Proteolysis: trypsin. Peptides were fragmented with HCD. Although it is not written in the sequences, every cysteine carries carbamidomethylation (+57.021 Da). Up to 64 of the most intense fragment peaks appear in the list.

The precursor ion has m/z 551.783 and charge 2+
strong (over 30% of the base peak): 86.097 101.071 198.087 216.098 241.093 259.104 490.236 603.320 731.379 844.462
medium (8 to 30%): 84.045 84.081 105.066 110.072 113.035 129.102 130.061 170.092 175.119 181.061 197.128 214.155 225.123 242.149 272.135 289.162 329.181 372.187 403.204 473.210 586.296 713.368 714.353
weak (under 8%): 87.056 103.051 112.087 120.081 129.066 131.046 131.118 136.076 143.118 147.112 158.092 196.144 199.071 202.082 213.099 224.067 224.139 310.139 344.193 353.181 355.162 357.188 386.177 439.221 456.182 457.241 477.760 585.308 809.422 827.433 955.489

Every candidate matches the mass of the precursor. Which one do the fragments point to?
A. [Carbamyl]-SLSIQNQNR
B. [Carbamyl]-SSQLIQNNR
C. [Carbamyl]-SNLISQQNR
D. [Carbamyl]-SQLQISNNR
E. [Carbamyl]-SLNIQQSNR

Answer: D
Matched fragment ions of the b and y series: 3 for A, 4 for B, 3 for C, 10 for D and 3 for E.

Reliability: 99%
Explained peaks:
175.12: y1
289.16: y2
403.20: y3
490.24: y4
603.32: y5
731.38: y6
844.46: y7
131.05: b1
259.10: b2
372.19: b3
158.09: y1-NH3
272.14: y2-NH3
386.18: y3-NH3
473.21: y4-NH3
585.31: y5-H2O
586.30: y5-NH3
713.37: y6-H2O
714.35: y6-NH3
357.19: y6-H2O^2
827.43: y7-NH3
955.49: y8-NH3
477.76: y8-H2O^2
241.09: b2-H2O
355.16: b3-NH3
103.05: a1
344.19: a3
202.08: internal SN
214.16: internal QL-CO
242.15: internal QL
329.18: internal QIS
84.05: imm(Q-NH3)
86.10: imm(L/I)
87.06: imm(N)
101.07: imm(Q)
112.09: imm(R-NH3)